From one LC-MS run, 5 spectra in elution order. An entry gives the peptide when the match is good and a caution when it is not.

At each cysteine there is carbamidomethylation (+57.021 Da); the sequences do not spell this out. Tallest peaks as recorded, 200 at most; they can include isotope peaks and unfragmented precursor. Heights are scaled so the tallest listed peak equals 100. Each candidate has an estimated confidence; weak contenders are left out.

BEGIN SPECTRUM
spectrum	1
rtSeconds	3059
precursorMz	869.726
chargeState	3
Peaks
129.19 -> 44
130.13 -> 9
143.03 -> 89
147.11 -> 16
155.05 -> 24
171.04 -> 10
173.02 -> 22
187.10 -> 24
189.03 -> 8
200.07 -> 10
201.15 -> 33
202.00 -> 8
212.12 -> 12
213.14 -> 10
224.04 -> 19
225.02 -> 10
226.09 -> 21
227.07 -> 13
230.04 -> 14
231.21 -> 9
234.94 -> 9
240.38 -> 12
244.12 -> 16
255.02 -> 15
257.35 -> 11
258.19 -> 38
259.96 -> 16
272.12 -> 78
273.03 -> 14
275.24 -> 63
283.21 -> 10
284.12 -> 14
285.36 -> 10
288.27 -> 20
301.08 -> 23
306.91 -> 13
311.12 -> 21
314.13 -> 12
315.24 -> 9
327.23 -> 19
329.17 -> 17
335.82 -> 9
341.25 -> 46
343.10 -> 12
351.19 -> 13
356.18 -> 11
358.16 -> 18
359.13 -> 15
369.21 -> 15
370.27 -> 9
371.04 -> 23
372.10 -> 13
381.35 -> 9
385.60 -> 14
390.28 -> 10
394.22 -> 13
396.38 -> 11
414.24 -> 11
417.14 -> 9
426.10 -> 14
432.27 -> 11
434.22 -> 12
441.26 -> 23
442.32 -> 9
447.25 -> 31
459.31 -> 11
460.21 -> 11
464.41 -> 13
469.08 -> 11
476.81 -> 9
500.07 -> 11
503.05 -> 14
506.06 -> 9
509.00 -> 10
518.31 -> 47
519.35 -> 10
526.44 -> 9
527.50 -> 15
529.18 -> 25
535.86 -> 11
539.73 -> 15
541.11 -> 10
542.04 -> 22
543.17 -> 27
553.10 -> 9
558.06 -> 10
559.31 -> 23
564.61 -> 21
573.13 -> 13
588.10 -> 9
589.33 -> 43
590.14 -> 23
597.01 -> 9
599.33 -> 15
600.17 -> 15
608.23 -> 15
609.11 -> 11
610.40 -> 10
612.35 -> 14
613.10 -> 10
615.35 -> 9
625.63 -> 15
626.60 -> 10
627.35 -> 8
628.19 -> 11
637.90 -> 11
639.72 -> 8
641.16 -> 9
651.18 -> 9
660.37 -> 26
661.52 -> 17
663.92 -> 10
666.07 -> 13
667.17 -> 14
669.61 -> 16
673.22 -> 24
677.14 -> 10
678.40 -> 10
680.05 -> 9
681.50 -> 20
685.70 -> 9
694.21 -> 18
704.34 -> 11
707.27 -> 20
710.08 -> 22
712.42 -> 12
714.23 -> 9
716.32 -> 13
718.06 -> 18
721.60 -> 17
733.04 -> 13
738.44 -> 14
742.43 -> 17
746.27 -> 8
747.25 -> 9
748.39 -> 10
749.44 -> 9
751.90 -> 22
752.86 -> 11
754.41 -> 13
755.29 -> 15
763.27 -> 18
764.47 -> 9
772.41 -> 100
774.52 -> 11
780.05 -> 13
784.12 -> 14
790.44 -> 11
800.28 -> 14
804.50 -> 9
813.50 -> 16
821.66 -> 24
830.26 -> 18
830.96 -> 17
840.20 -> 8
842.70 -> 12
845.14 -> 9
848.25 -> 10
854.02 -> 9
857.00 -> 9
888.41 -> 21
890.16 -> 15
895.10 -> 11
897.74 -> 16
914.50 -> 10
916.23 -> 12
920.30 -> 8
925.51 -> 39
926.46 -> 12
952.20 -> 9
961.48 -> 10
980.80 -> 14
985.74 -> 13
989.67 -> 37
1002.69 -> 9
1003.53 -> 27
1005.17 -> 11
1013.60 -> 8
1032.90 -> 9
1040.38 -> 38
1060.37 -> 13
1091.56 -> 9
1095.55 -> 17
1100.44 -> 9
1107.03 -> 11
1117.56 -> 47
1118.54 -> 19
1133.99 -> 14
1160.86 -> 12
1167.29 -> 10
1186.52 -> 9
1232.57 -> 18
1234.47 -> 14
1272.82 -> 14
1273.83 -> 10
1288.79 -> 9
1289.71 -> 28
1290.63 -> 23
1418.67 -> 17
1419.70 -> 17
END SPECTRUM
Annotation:
y1: 147.11
y2: 275.24
y3: 390.28
y4: 447.25
y5: 518.31
y6: 589.33
y7: 660.37
y9: 888.41
y10: 1003.53
y11: 1117.56
y12: 1232.57
y14: 1418.67
y19++: 925.51
y21++: 989.67
y22++: 1040.38
b2: 143.03
b3: 272.12
b4: 343.10
b6: 529.18
y1-H2O: 129.19
y2-NH3: 258.19
a3: 244.12
y5 13C: 519.35
y11 13C: 1118.54
y14 13C: 1419.70
Peptide: AAEAGETGAATSATEGDNN[Deamidated]NNAAAGDKK
Confidence in the match: moderate, 70%
Competing matches: AAEAGETGAATSATEGDNNNN[Deamidated]AAAGDKK, very low, 10%; AAEAGETGAATSATEGDN[Deamidated]NNNAAAGDKK, very low, 10%; AAEAGETGAATSATEGDNNN[Deamidated]NAAAGDKK, very low, 5%
The fragments leave the site open.
Measured neutral mass: 2606.156 Da

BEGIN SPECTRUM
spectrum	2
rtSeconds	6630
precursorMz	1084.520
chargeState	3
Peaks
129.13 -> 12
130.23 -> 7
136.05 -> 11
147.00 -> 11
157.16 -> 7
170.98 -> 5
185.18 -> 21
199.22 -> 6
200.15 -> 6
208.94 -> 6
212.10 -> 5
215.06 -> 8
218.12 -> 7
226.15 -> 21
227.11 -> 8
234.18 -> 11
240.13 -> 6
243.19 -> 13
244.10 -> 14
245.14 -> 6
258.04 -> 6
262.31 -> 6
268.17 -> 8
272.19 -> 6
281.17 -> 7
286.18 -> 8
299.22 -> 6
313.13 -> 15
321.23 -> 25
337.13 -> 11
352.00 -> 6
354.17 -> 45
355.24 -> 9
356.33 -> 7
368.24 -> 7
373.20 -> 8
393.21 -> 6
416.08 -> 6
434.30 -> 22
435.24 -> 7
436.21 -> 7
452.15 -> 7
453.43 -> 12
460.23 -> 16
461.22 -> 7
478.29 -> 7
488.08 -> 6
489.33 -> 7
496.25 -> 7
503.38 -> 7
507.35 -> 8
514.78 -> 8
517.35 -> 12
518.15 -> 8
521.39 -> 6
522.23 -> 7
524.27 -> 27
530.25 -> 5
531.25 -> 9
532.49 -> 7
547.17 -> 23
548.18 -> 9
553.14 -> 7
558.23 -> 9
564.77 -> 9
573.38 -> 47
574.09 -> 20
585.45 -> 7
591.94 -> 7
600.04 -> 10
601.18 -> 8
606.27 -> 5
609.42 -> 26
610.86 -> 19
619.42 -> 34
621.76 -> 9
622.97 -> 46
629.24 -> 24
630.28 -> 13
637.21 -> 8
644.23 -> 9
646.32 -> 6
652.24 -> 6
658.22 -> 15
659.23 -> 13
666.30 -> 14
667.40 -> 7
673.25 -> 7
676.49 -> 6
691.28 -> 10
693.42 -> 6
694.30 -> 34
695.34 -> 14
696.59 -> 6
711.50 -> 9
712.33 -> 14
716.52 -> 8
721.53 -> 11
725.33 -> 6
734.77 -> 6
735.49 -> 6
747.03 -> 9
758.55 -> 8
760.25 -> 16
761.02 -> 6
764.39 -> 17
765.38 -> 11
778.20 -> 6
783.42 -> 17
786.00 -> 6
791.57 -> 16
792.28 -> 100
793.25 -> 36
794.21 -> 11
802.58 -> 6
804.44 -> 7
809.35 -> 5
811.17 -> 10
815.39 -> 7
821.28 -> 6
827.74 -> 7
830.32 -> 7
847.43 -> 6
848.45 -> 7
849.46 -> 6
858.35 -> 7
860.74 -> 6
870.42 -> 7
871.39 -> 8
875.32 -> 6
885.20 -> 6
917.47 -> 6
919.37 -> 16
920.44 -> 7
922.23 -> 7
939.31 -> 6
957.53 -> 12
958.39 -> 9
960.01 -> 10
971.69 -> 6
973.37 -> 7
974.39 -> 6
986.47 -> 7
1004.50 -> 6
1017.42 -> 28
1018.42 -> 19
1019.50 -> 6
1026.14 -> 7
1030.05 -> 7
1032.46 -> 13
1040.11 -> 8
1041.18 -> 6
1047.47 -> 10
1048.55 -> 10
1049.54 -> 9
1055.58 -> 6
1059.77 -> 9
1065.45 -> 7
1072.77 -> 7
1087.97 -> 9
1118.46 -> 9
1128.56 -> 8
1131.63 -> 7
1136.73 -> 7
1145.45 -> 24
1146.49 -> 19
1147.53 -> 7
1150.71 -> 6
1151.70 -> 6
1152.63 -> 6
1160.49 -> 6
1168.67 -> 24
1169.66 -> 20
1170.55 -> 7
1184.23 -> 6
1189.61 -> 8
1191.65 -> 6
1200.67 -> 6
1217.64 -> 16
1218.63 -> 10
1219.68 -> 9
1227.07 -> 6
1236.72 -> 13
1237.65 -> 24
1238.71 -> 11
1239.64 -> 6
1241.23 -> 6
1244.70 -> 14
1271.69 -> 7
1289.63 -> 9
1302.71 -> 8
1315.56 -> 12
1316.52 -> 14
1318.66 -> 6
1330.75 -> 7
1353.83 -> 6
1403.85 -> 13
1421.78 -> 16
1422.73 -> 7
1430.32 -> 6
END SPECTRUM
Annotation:
y1: 147.00
y2: 234.18
y3: 321.23
y4: 434.30
y7: 783.42
y8: 870.42
y9: 957.53
y11: 1168.67
y15++: 811.17
b2: 244.10
b4: 558.23
b5: 629.24
b6: 792.28
b8: 1017.42
b9: 1145.45
b9++: 573.38
b10++: 622.97
b11: 1315.56
y12-H3PO4: 1237.65
y12-H3PO4++: 619.42
y14-H3PO4: 1421.78
y14-H3PO4++: 711.50
b2-H2O: 226.15
b3-H3PO4: 313.13
b3-H3PO4++: 157.16
b5-H3PO4: 531.25
b6-H3PO4: 694.30
b7-H2O: 871.39
b9-H3PO4: 1047.47
b9-H3PO4++: 524.27
b11-H3PO4: 1217.64
b11-H3PO4++: 609.42
b12-H3PO4: 1330.75
b13-H3PO4++: 716.52
a1 or y1-H2O: 129.13
b4-H3PO4 or b8-H3PO4++: 460.23
b8-H3PO4 or y18-H3PO4++: 919.37
Imm-Y: 136.05
y4 13C: 435.24
b5 13C: 630.28
b6-H3PO4 13C: 695.34
b6 13C: 793.25
b8 13C: 1018.42
b9 13C: 1146.49
y11 13C: 1169.66
b11-H3PO4 13C: 1218.63
y12-H3PO4 13C: 1238.71
Peptide: RSS[Phospho]FAYPQQVAITTTPSS[Phospho]PNSSHVLLSSK isolated at M+1
Confidence in the match: moderate, 65%
Competing matches: RS[Phospho]SFAYPQQVAITTTPSS[Phospho]PNSSHVLLSSK isolated at M+1, very low, 30%
The fragments leave the site open.
Measured neutral mass: 3250.538 Da (M+1 peak)

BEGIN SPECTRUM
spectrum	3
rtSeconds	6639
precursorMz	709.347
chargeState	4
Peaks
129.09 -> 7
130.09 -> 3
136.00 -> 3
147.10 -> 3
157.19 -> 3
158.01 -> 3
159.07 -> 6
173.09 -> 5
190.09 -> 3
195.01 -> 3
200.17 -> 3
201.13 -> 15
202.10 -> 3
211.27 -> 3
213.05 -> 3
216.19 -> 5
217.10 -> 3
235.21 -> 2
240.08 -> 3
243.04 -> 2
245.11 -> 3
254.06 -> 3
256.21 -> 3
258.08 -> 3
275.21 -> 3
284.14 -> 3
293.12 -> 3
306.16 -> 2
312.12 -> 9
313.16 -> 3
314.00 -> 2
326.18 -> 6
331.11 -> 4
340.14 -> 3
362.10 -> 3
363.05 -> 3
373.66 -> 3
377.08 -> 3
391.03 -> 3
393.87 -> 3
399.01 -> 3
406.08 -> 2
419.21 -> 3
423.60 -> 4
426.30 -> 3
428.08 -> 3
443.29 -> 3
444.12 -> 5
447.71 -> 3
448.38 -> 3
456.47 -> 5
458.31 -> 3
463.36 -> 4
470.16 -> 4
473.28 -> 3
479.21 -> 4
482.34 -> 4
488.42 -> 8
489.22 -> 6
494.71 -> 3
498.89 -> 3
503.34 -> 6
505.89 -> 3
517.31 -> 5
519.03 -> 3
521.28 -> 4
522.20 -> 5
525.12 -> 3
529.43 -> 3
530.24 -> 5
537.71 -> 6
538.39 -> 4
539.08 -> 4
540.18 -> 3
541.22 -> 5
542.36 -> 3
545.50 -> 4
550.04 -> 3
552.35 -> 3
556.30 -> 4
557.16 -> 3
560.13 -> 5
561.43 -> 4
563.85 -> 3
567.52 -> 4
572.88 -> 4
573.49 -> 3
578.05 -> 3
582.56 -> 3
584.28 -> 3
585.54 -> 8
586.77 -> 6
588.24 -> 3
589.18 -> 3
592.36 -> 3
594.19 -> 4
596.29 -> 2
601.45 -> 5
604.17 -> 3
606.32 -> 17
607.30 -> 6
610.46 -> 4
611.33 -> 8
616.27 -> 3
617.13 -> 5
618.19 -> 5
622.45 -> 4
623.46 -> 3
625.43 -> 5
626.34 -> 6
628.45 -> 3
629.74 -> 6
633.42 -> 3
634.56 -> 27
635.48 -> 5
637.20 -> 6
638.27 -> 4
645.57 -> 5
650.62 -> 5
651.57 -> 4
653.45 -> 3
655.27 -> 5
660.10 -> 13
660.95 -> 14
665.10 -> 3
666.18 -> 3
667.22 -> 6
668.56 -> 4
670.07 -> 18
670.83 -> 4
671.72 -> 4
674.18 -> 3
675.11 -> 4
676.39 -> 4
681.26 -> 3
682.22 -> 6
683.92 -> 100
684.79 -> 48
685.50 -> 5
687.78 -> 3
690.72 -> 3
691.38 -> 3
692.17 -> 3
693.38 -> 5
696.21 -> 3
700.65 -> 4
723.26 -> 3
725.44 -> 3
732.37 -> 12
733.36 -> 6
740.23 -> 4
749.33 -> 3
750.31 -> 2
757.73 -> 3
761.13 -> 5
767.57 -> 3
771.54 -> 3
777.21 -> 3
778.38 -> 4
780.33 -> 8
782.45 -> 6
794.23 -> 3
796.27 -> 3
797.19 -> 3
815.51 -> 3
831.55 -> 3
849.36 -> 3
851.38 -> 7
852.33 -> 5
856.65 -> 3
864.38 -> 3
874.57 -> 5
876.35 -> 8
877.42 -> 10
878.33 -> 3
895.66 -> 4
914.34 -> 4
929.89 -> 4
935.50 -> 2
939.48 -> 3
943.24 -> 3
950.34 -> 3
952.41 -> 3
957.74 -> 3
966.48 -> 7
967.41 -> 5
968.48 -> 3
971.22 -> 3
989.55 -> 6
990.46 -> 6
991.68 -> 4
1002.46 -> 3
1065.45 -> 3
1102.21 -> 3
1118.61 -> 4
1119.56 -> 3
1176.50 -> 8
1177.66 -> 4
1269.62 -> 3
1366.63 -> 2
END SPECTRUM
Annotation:
y1: 147.10
y2: 275.21
y5: 606.32
y6: 693.38
y7: 780.33
y8: 851.38
y9: 966.48
y11: 1176.50
b9++: 634.56
b10: 1366.63
b10++: 683.92
b11++: 732.37
y5 13C: 607.30
y8 13C: 852.33
y9 13C: 967.41
y11 13C: 1177.66
Peptide: FNTY[Phospho]RRSFDVPPPPIDASSPFSQK isolated at M+1
Confidence in the match: moderate, 65%
Competing matches: FNTYRRS[Phospho]FDVPPPPIDASSPFSQK isolated at M+1, very low, 15%; FNT[Phospho]YRRSFDVPPPPIDASSPFSQK isolated at M+1, very low, 10%
The fragments leave the site open.
Measured neutral mass: 2833.359 Da (M+1 peak)

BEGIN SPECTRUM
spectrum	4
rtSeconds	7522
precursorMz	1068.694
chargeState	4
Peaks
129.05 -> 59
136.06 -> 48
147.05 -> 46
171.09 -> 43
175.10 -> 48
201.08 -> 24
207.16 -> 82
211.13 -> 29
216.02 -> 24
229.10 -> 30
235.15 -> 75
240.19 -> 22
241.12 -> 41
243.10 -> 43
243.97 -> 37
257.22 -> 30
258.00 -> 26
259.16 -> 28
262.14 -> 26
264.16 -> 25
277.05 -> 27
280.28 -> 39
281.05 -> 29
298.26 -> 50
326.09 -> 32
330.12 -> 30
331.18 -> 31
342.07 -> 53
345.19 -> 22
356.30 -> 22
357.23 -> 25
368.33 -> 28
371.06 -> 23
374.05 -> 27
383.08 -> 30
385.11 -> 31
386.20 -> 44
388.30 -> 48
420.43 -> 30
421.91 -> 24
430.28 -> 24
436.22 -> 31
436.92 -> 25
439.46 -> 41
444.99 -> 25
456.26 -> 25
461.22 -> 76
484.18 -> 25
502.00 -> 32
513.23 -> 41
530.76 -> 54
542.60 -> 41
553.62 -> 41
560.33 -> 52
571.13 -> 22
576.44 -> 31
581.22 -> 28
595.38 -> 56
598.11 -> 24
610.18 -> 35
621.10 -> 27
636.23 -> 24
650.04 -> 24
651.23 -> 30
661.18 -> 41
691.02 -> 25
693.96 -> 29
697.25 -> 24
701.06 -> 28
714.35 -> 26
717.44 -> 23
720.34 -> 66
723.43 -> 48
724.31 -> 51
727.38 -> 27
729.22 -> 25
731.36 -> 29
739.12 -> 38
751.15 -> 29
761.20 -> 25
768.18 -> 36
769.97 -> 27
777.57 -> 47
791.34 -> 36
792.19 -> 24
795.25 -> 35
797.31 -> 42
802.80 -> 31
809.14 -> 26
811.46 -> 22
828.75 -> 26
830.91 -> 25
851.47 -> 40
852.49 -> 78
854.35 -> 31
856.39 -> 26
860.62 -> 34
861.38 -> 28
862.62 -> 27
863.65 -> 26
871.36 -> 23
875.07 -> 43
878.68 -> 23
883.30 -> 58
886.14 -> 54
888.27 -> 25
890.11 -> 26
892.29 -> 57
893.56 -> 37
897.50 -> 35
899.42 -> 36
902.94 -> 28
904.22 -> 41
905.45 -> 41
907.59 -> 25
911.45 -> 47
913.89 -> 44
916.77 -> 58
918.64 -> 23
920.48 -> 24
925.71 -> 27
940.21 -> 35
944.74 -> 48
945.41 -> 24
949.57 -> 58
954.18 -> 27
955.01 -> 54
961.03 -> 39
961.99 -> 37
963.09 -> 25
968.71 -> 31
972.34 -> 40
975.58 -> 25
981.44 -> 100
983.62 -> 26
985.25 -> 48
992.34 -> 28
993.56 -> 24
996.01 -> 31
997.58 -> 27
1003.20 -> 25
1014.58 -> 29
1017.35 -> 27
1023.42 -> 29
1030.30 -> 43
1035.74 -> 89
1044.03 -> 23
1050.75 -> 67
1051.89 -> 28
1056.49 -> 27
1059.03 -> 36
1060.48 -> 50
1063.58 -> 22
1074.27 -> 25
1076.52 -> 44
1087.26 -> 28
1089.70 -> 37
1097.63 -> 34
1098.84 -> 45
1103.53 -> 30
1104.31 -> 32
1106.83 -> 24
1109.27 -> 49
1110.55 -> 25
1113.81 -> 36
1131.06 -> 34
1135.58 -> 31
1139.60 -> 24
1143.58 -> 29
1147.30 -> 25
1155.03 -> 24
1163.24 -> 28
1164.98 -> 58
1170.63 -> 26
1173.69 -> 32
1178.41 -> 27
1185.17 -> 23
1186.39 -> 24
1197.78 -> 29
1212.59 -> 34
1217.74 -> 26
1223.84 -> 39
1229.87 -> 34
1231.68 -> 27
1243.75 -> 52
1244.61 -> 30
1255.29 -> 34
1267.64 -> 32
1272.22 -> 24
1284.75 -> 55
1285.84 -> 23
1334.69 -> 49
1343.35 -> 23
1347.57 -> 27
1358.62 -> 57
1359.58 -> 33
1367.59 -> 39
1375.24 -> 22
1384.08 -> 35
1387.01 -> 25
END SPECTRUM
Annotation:
y1: 175.10
y2: 262.14
y4: 461.22
y5: 560.33
y6: 723.43
y7: 852.49
y8: 981.44
y11: 1358.62
y17++: 1030.30
y20++: 1223.84
b2: 257.22
b7: 871.36
y9-H2O: 1110.55
b2-NH3: 240.19
a3: 357.23
a6: 714.35
precursor-H3PO4++++: 1044.03
Imm-Y: 136.06
y11 13C: 1359.58
Peptide: QKQEIDEEERES[Phospho]DEEEEEEDVDIDDFEEYVAQSR isolated at M+1
Confidence in the match: high, 90%
Calculated mass: 4269.7031 Da
Share of listed intensity explained: 12%
Measured neutral mass: 4270.747 Da (M+1 peak)

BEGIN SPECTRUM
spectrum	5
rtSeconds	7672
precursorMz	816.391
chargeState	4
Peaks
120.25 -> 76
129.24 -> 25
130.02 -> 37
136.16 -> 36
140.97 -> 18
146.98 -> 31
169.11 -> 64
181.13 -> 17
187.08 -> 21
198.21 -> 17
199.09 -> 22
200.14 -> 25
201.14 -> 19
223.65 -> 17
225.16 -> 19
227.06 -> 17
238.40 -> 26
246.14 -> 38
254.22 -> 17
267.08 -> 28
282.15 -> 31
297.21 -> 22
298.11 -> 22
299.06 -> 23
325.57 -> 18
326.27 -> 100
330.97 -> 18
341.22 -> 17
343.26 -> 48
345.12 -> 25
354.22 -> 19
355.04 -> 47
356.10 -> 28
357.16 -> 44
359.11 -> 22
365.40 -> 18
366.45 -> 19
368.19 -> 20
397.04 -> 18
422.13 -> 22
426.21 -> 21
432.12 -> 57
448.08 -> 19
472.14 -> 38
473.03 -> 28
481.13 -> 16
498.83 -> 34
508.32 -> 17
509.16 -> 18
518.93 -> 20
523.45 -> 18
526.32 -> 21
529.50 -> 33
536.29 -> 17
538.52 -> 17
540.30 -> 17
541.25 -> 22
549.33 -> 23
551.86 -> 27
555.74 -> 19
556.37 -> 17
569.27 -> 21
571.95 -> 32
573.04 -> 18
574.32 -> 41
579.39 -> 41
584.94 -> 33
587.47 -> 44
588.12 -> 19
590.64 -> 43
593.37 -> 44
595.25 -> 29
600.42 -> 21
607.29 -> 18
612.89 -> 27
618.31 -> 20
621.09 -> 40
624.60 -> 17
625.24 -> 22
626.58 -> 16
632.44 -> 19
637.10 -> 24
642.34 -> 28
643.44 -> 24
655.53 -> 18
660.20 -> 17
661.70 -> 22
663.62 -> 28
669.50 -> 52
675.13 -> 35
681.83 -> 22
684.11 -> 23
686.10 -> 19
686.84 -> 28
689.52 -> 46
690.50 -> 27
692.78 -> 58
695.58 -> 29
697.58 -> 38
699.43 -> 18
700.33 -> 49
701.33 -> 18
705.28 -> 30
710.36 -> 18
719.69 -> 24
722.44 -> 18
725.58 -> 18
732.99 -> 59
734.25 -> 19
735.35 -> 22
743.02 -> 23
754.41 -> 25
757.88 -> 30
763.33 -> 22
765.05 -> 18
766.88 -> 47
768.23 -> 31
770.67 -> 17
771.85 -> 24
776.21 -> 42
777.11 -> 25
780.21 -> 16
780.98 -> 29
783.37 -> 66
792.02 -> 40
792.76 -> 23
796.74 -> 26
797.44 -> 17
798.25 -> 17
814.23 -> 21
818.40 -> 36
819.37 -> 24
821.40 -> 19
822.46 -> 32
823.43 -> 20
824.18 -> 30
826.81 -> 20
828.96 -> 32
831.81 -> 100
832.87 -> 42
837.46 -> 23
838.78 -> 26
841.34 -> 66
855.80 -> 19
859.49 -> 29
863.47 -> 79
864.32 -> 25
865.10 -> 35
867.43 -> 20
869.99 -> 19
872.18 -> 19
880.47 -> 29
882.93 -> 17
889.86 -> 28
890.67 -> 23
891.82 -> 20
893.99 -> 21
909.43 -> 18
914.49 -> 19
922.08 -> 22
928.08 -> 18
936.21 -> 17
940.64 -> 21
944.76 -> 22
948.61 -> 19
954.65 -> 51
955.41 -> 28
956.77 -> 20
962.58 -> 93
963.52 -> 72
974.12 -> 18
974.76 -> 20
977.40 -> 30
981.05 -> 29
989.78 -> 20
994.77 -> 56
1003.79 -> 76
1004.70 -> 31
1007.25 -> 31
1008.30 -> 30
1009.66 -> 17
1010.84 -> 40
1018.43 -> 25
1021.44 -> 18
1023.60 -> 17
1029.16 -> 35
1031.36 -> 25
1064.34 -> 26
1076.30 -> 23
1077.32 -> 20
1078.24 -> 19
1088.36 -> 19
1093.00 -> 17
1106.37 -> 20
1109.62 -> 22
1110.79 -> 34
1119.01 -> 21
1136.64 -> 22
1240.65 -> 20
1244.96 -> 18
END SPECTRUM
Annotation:
y1: 146.98
y2: 246.14
y4: 432.12
y6: 574.32
y7: 689.52
y8: 776.21
y9: 863.47
y10: 962.58
y11: 1109.62
b18++: 1003.79
b11-H3PO4: 1240.65
b18-H3PO4++: 954.65
precursor-H3PO4++++: 792.02
Imm-F: 120.25
y7 13C: 690.50
y8 13C: 777.11
y9 13C: 864.32
y10 13C: 963.52
Peptide: HS[Phospho]QSRAFLSEDGSPTPVEFFVSSDAASVVK isolated at M+1
Confidence in the match: low, 45%
Competing matches: HSQS[Phospho]RAFLSEDGSPTPVEFFVSSDAASVVK isolated at M+1, very low, 20%; HSQSRAFLS[Phospho]EDGSPTPVEFFVSSDAASVVK isolated at M+1, very low, 15%; HSQSRAFLSEDGS[Phospho]PTPVEFFVSSDAASVVK isolated at M+1, very low, 15%
The fragments leave the site open.
Measured neutral mass: 3261.535 Da (M+1 peak)

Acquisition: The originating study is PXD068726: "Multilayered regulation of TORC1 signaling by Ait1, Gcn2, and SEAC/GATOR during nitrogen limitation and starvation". The sample was taken from Saccharomyces cerevisiae. Proteins reduced/alkylated (TCEP, iodoacetamide), digested with LysC then trypsin, C18 desalted, phosphopeptides enriched with Ti(IV)-IMAC (flow-through kept for total protein); label-free LC-MS/MS on Orbitrap Fusion Lumos. The digesting enzyme was trypsin. Recorded on Orbitrap Fusion Lumos. MS2 resolution: low (0.5 m/z tolerance).